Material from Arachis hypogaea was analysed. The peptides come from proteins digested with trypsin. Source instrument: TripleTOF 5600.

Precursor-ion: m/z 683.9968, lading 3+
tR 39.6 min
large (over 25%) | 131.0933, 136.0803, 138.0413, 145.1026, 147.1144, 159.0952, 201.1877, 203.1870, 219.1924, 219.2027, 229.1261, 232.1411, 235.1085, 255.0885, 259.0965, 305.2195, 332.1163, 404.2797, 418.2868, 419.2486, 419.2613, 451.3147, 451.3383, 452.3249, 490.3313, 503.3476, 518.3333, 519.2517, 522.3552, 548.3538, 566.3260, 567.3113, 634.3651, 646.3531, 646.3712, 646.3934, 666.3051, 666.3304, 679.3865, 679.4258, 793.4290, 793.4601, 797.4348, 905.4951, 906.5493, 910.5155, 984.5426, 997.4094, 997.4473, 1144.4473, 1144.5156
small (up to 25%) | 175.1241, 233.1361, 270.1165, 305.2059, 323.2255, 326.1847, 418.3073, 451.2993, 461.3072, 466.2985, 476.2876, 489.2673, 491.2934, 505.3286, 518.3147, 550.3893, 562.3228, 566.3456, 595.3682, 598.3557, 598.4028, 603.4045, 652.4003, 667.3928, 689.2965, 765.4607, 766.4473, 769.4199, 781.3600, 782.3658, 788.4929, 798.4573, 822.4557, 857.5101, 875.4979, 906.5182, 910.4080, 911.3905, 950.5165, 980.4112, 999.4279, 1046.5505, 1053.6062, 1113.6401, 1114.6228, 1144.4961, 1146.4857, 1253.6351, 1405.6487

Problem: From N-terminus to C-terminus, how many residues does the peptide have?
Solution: The peptide is 15 residues long.

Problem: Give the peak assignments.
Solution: 175.1241 (y1+), 232.1411 (y2+), 419.2613 (b1+), 490.3313 (a2+), 518.3147 (b2+), 519.2517 (y5+), 646.3934 (b3+), 666.3304 (y6+), 765.4607 (a4+), 781.3600 (y7+), 793.4601 (b4+), 906.5493 (b5+), 910.4080 (y8+), 980.4112 (y9-NH3+), 997.4094 (y9+), 1053.6062 (b6+), 1144.4961 (y10+)

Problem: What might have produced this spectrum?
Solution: (itraq8)-NVQFIFSEDFGTEGR
Confidence in the match: almost certain

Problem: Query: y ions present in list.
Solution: y1, y2, y5, y6, y7, y8, y9 and y10.